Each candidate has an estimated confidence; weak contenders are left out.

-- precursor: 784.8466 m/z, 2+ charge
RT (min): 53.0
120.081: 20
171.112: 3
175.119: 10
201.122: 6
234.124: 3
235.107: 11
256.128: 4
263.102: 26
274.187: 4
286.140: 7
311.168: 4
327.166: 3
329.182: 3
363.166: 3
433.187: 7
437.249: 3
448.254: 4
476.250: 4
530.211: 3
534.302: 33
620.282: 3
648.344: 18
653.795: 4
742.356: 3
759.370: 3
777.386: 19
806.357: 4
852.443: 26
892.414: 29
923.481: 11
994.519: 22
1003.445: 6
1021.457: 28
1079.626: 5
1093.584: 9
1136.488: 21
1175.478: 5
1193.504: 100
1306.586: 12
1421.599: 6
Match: FDIGDEDENPYVR
ID confidence: confident, 99%
Formula: C68H97N17O26
Theoretical neutral mass: 1567.6791 Da
Explained intensity: 72%
Backbone bonds with an ion: 11 of 12
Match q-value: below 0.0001
Protein: DJ-1/PfpI domain-containing protein (SMACR_00892, A0A8S8ZPG9)
Location: 189-201
Protein's organism: Sordaria macrospora
Order not shown by the fragments: F1-D2
Identified fragments:
120.081: 20 imm. F
171.112: 3 IG internal
175.119: 10 y1
201.122: 6 n/a
234.124: 3 n/a
235.107: 11 a2
256.128: 4 n/a
263.102: 26 b2
274.187: 4 y2
286.140: 7 DIG internal
311.168: 4 n/a
327.166: 3 n/a
329.182: 3 n/a
363.166: 3 n/a
433.187: 7 n/a
437.249: 3 y3
448.254: 4 n/a
476.250: 4 n/a
530.211: 3 n/a
534.302: 33 y4
620.282: 3 n/a
648.344: 18 y5
653.795: 4 y11++
742.356: 3 n/a
759.370: 3 y6-H2O
777.386: 19 y6
806.357: 4 n/a
852.443: 26 n/a
892.414: 29 y7
923.481: 11 n/a
994.519: 22 n/a
1003.445: 6 y8-H2O
1021.457: 28 y8
1079.626: 5 n/a
1093.584: 9 n/a
1136.488: 21 y9
1175.478: 5 n/a
1193.504: 100 y10
1306.586: 12 y11
1421.599: 6 n/a
Apparently also in the isolation window: LTNFVAAPGSTYSIK (2+), giving b3 329.182, b4 476.250, y8 852.443, y9 923.481, y10 994.519, y11 1093.584

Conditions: Sample from Sordaria macrospora. The sample: strain: R19027 (wild type); genotype: wild type; genome: PRJNA391581; material: mycelium; time: 7 days; medium: BMM liquid medium; method: trypsin digestion, pH 8. Enzyme used for proteolysis: trypsin.